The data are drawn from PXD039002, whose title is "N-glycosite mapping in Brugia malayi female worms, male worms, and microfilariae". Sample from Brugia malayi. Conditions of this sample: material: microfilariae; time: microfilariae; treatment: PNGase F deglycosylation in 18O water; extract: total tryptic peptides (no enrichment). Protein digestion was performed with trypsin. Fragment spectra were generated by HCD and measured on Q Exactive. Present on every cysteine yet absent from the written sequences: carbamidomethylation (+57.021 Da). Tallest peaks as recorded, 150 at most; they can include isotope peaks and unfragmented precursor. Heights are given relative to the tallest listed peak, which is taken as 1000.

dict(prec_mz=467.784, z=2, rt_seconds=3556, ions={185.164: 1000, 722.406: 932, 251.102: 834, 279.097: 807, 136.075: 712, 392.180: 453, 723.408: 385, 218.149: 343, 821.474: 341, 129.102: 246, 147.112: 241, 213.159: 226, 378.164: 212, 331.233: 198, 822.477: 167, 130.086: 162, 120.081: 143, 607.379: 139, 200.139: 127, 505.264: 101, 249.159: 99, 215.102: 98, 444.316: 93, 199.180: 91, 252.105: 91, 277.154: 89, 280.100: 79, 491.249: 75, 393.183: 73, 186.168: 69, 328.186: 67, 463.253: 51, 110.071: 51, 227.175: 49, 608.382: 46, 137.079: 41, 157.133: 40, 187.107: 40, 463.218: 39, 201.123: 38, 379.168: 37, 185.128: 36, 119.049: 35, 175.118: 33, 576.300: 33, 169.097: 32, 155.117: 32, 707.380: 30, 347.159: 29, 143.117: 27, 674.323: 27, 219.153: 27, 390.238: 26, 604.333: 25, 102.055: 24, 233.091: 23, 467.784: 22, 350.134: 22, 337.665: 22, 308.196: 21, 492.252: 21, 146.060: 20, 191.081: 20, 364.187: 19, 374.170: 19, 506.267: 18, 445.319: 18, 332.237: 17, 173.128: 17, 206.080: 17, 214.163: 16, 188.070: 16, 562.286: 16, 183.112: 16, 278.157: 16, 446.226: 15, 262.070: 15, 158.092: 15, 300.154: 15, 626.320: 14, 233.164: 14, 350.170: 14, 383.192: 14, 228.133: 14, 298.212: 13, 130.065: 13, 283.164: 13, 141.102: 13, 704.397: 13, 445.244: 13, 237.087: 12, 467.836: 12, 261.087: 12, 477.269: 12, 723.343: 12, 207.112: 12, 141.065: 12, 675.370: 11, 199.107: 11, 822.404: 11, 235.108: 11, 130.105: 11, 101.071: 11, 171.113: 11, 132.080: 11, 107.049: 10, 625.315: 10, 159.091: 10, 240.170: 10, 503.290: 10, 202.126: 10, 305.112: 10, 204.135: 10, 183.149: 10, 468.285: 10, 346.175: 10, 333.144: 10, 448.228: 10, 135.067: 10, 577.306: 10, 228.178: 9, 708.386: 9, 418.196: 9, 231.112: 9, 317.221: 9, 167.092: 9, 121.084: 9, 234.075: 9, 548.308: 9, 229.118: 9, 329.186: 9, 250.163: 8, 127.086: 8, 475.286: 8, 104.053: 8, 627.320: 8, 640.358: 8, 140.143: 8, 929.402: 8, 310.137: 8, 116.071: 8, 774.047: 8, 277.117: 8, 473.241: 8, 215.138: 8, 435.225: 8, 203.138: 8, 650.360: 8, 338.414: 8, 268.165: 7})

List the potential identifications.
IVDYLIAK, near certain, 99%

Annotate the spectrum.
y1	147.112
y2	218.149
y3	331.233
y4	444.316
y5	607.379
y6	722.406
y7	821.474
b2	213.159
b3	328.186
b4	491.249
b5	604.333
y1-H2O	129.102
y1-NH3	130.086
y2-H2O	200.139
y2-NH3	201.123
y6-H2O	704.397
b4-H2O	473.241
a2	185.164
a4	463.253
p++	467.784
internal IA-CO	157.133
internal IA	185.128
internal VD-CO	187.107
internal LI-CO	199.180
internal VD	215.102
internal LI	227.175
internal YL-CO	249.159
internal DY-CO	251.102
internal YL	277.154
internal DY	279.097
internal LIA	298.212
internal VDY	378.164
internal YLI	390.238
internal DYL	392.180
internal DYLI	505.264
imm. Y	136.075
y1-H2O isotope	130.105
imm. Y isotope	137.079
a2 isotope	186.168
y2-NH3 isotope	202.126
b2 isotope	214.163
y2 isotope	219.153
internal LI isotope	228.178
internal YL-CO isotope	250.163
internal DY-CO isotope	252.105
internal YL isotope	278.157
internal DY isotope	280.100
b3 isotope	329.186
y3 isotope	332.237
internal VDY isotope	379.168
internal DYL isotope	393.183
y4 isotope	445.319
p++ isotope	468.285
b4 isotope	492.252
internal DYLI isotope	506.267
y5 isotope	608.382
y6 isotope	723.408
y7 isotope	822.477

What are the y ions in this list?
y1, y2, y3, y4, y5, y6 and y7.